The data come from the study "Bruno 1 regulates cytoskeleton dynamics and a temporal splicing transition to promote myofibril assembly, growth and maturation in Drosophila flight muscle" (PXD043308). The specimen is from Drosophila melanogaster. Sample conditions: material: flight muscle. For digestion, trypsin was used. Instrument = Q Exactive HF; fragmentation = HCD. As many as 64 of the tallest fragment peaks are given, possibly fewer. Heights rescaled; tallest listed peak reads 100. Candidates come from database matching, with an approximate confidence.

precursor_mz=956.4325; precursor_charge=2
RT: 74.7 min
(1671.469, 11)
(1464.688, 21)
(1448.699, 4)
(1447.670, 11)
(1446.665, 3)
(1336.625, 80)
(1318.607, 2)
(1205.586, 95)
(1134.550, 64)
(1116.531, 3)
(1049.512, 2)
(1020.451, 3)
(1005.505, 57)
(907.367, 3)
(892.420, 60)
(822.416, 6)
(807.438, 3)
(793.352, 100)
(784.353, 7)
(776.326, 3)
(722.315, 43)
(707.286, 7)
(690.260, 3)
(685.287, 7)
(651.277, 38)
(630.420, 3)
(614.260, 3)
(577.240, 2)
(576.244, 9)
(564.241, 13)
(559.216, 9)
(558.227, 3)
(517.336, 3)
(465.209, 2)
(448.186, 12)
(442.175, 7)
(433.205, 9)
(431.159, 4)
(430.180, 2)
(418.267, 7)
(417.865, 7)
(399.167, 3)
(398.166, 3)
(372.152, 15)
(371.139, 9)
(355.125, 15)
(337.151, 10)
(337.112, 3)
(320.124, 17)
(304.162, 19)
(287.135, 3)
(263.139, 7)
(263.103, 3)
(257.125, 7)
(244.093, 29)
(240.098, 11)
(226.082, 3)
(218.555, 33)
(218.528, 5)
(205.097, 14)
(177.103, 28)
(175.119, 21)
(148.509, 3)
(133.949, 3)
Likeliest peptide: GFDQQMAELVAASMEER, probability 99%
Modifications: none; Mass error: +0.1 ppm; Bond coverage: 15 of 16; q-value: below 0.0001; Measured neutral mass: 1910.850 Da; Residues the ladder does not order: G1-F2
Annotated peaks:
(1671.469, 11) = ?
(1464.688, 21) = y13
(1448.699, 4) = ?
(1447.670, 11) = y13-NH3
(1446.665, 3) = y13-H2O
(1336.625, 80) = y12
(1318.607, 2) = y12-H2O
(1205.586, 95) = y11
(1134.550, 64) = y10
(1116.531, 3) = y10-H2O
(1049.512, 2) = ?
(1020.451, 3) = b9
(1005.505, 57) = y9
(907.367, 3) = b8
(892.420, 60) = y8
(822.416, 6) = ?
(807.438, 3) = ?
(793.352, 100) = y7
(784.353, 7) = ?
(776.326, 3) = y7-NH3
(722.315, 43) = y6
(707.286, 7) = b6
(690.260, 3) = b6-NH3
(685.287, 7) = ?
(651.277, 38) = y5
(630.420, 3) = ?
(614.260, 3) = ?
(577.240, 2) = ?
(576.244, 9) = b5
(564.241, 13) = y4
(559.216, 9) = b5-NH3
(558.227, 3) = b5-H2O
(517.336, 3) = ?
(465.209, 2) = ?
(448.186, 12) = b4
(442.175, 7) = ?
(433.205, 9) = y3
(431.159, 4) = b4-NH3
(430.180, 2) = ?
(418.267, 7) = ?
(417.865, 7) = ?
(399.167, 3) = ?
(398.166, 3) = ?
(372.152, 15) = internal DQQ
(371.139, 9) = ?
(355.125, 15) = ?
(337.151, 10) = ?
(337.112, 3) = ?
(320.124, 17) = b3
(304.162, 19) = y2
(287.135, 3) = y2-NH3
(263.139, 7) = ?
(263.103, 3) = internal FD
(257.125, 7) = internal QQ
(244.093, 29) = internal DQ
(240.098, 11) = ?
(226.082, 3) = ?
(218.555, 33) = ?
(218.528, 5) = ?
(205.097, 14) = b2
(177.103, 28) = a2
(175.119, 21) = y1
(148.509, 3) = ?
(133.949, 3) = ?